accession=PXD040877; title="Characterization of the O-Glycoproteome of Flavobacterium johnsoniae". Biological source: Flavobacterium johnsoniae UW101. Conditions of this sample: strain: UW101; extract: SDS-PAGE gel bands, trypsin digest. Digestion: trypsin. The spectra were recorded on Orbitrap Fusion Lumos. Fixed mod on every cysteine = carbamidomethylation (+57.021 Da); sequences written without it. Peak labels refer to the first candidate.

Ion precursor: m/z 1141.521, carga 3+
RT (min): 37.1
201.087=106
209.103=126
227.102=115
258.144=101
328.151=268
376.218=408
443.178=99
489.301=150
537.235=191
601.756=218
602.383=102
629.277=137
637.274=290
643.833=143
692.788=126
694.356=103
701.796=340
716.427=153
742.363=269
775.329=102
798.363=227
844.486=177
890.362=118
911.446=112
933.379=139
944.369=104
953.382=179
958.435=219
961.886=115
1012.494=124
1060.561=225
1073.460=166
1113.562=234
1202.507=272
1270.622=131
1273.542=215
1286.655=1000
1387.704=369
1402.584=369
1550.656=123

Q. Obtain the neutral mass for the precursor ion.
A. 3421.541 Da, obtained as 3 × (m/z − 1.00728).

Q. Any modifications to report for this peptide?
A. No, none to report.

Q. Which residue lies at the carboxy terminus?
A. Lysine, K.

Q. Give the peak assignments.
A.
376.218 y3 +TQK
489.301 y4 +I
602.383 y5 +L
716.427 y6 +N
844.486 y7 +Q
1060.561 y9 +SE
1286.655 y11 +PE
643.833 y11++
1387.704 y12 +T
694.356 y12++
209.103 b2 +HA
629.277 b6
742.363 b7 +I
958.435 b9 +TD
1073.460 b10 +D
537.235 b10++
1202.507 b11 +E
601.756 b11++
1273.542 b12 +A
637.274 b12++
1402.584 b13 +E
701.796 b13++
775.329 b14++ +F
933.379 b17++ +NDS
961.886 b18++ +G
258.144 y2-NH3
328.151 b3-H2O
692.788 b13-H2O++
953.382 b18-NH3++
201.087 int EA
227.102 int PE
443.178 int PESE

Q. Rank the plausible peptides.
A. HAHGPEITDDEAEFNDSGITPESEQNLITQK
Probability correct: 0.99

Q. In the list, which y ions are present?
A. y3, y4, y5, y6, y7, y9, y11 and y12.

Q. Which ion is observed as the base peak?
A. m/z 1286.655 is labelled y11, which refers to the last 11 residues (PESEQNLITQK), charge 1+.

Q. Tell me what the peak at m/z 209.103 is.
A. What appears at m/z 209.103 is b2, namely the first 2 residues (HA), charge 1+.